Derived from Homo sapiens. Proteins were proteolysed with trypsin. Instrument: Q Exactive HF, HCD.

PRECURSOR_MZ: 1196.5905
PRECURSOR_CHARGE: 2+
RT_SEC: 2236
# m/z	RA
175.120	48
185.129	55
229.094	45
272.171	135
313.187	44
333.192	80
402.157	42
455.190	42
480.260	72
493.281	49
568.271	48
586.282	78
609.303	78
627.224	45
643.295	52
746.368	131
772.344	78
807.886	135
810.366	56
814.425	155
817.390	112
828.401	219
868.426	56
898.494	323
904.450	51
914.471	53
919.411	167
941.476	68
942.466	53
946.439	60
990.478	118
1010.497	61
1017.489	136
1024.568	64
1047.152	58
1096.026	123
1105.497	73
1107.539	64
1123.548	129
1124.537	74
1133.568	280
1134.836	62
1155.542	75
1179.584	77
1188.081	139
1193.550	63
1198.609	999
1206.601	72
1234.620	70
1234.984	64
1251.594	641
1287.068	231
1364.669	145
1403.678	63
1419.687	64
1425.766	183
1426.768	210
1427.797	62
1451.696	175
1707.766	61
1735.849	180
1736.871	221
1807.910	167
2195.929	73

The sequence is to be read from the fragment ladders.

Neutral precursor mass: 2391.166 Da, from m/z 1196.5905 at charge 2+.

Series: y; read from: C-terminus; start: water plus a proton (19.018):
y2 333.192: +314.174 = a gap that may be K + W (this step gives no order)
y3 480.260: +147.068 = F
y4 609.303: +129.043 = E
y5 746.368: +137.065 = H
y6 817.390: +71.022 = A
y7 946.439: +129.049 = E
y8 1017.489: +71.050 = A
y10 1251.594: +234.105 = a gap that may be A + Y, or F + S, or H + P (this step gives no order)
y11 1364.669: +113.075 = L/I
y12 1451.696: +87.027 = S
y 1735.849: +284.153 = a gap that may be Q + R (this step gives no order)
Mass difference, last y ion to MH+: 656.32 = residues not identified by this step

b ladder, starting at 1.007 for a proton, read from the N-terminus:
b2 185.129: +184.122 = a gap that may be A + L/I (this step gives no order)
b3 313.187: +128.058 = Q
b 586.282: +273.095 = a gap that may be C(+57.02) + L/I, or S + W (this step gives no order)
b 828.401: +242.119 = a gap that may be E + L/I, or K + N, or N + Q (this step gives no order)
b 941.476: +113.075 = L/I

Across the two ladders, b 586.282 to the complement of y 1735.849: 71.05 = A
Across the two ladders, b 828.401 to the complement of y 1735.849: 171.07 = a gap that may be G + N (this step gives no order)

The steps fix [184.122 Da]Q[273.095 Da]A[171.07 Da]LSL[234.105 Da]AEAHEF[314.174 Da], where a mass stands for residues that they leave open. Leu and Ile weigh the same, so both are written L.

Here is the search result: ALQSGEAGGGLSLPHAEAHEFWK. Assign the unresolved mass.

184.122: AL, 184.121 by calculation
273.095: SGE, 273.096 by calculation
171.07: GGG, 171.064 by calculation
234.105: PH, 234.112 by calculation
314.174: WK, 314.174 by calculation
Total: 2391.161 Da calculated, 2391.166 Da from the precursor.

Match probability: 99%
Ion assignments:
mz,ion
185.129,b2
313.187,b3
333.192,y2
480.260,y3
568.271,b6-H2O
586.282,b6
609.303,y4
643.295,int(PHAEAH)
746.368,y5
810.366,b10-H2O
817.390,y6
828.401,b10
868.426,y16++
941.476,b11
946.439,y7
1010.497,b12-H2O
1017.489,y8
1096.026,y21-NH3++
1123.548,b22++
1124.537,b13-NH3
1188.081,precursor-NH3++
1251.594,y10
1364.669,y11
1451.696,y12
1735.849,y16